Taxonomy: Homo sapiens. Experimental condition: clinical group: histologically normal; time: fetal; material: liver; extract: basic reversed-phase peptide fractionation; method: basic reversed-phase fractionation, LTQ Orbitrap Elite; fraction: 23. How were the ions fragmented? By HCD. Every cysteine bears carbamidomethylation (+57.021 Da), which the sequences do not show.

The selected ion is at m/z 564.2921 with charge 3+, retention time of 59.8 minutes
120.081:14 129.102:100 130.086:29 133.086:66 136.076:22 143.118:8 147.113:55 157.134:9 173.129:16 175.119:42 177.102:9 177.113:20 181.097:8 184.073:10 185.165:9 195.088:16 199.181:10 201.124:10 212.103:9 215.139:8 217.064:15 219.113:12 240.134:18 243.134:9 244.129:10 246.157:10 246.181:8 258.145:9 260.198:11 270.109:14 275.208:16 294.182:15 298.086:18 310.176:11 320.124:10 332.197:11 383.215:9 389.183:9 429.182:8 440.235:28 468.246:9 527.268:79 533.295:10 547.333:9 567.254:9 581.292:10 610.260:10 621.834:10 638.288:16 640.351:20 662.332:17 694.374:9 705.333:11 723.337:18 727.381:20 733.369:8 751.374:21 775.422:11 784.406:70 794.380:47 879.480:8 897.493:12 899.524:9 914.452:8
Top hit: [Carbamyl]-LGGDHSLAIGSISGHAR, confident
Modifications: carbamylation on the N-terminus
Calculated monoisotopic mass: 1689.8547 Da
Precursor error: -0.1 ppm
Intensity explained: 47%
Taxon: Homo sapiens
Ion assignments:
120.081 14 ?
129.102 100 a1
130.086 29 ?
133.086 66 ?
136.076 22 ?
143.118 8 ?
147.113 55 ?
157.134 9 ?
173.129 16 int(SL-CO)
175.119 42 y1
177.102 9 ?
177.113 20 ?
181.097 8 ?
184.073 10 ?
185.165 9 ?
195.088 16 int(GH)
199.181 10 ?
201.124 10 int(SL)
212.103 9 ?
215.139 8 ?
217.064 15 ?
219.113 12 ?
240.134 18 int(IGS-H2O)
243.134 9 ?
244.129 10 ?
246.157 10 y2
246.181 8 ?
258.145 9 int(IGS)
260.198 11 ?
270.109 14 ?
275.208 16 ?
294.182 15 ?
298.086 18 ?
310.176 11 ?
320.124 10 ?
332.197 11 ?
383.215 9 y3
389.183 9 ?
429.182 8 ?
440.235 28 y4
468.246 9 ?
527.268 79 y5
533.295 10 ?
547.333 9 ?
567.254 9 ?
581.292 10 ?
610.260 10 b6
621.834 10 ?
638.288 16 ?
640.351 20 y6
662.332 17 ?
694.374 9 ?
705.333 11 b7-H2O
723.337 18 b7
727.381 20 y7
733.369 8 ?
751.374 21 ?
775.422 11 ?
784.406 70 y8
794.380 47 b8
879.480 8 y9-H2O
897.493 12 y9
899.524 9 ?
914.452 8 ?